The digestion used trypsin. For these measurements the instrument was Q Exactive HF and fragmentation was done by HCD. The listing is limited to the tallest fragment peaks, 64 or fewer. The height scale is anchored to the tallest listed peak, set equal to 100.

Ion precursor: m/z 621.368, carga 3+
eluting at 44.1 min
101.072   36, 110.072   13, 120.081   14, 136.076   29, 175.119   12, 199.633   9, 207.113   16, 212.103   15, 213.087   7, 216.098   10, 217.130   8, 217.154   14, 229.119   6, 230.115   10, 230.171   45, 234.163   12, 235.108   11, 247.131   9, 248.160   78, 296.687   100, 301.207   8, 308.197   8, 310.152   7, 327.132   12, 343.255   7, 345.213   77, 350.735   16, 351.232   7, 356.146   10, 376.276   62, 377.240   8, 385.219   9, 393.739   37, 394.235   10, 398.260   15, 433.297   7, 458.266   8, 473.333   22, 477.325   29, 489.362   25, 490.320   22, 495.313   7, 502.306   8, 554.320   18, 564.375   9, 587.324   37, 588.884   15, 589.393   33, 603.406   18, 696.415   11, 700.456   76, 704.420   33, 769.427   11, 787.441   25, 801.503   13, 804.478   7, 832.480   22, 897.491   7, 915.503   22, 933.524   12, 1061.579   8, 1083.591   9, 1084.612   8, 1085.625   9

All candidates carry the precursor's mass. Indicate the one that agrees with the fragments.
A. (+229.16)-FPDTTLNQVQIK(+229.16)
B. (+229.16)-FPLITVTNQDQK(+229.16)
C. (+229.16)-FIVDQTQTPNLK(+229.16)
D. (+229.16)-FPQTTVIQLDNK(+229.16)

Which one? C, (+229.16)-FIVDQTQTPNLK(+229.16).

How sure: firm, 99%
Peak annotations: y1 at 376.276; y2 at 489.362; y3 at 603.406; y4 at 700.456; y4++ at 350.735; y5 at 801.503; b1 at 377.240; b2 at 490.320; b3 at 589.393; b4 at 704.420; b5 at 832.480; b6 at 933.524; b7 at 1061.579; b6-H2O at 915.503; Imm-Q at 101.072; Imm-F at 120.081; intact tag at 230.171